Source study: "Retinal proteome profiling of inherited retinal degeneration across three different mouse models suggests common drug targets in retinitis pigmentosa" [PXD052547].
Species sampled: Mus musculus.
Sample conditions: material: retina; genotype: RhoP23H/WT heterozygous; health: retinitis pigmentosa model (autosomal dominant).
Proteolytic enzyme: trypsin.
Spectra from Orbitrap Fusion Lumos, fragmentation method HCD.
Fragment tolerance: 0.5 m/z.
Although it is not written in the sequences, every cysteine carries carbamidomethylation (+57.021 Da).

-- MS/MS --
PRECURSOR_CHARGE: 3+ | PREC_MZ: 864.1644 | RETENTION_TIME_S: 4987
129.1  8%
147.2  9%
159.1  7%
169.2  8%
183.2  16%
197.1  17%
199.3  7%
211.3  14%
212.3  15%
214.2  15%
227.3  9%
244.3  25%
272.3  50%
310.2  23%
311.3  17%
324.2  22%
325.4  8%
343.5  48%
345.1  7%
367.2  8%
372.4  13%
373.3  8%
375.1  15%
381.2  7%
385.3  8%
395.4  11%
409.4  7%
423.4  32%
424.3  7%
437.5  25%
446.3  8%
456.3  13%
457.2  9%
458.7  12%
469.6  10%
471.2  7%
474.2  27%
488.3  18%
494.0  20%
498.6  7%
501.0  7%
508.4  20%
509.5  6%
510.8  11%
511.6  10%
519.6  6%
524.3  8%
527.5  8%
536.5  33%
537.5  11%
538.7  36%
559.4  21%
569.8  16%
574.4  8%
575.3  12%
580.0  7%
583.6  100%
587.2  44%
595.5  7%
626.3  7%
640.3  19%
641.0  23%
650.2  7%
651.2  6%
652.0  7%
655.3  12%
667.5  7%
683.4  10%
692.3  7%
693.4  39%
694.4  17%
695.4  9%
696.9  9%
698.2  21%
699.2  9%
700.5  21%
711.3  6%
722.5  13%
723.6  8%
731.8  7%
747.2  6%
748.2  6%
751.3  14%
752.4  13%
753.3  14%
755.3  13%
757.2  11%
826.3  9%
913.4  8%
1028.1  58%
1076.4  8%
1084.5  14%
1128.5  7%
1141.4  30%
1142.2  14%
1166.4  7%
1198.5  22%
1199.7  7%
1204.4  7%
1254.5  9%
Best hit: VPLLLPNVSALESQIEMGNIVKPK via the M+1 peak
Certainty: uncertain, 40%
Close rivals: VPLLLPN(deam)VSALESQIEMGNIVKPK (outside chance, 30%); VPLLLPNVSALESQ(deam)IEMGNIVKPK (outside chance, 15%)
Protein's organism: Mus musculus
Measured neutral mass: 2589.471 Da (M+1 peak)
Ion assignments, taking the likeliest candidate:
129.1: y1-H2O
147.2: y1
169.2: a2
197.1: b2
244.3: y2
310.2: b3
372.4: y3
423.4: b4
424.3: b4 13C
508.4: y9^2 or a5
536.5: b5
537.5: b5 13C
667.5: b13^2
722.5: b14-H2O^2
1084.5: y20^2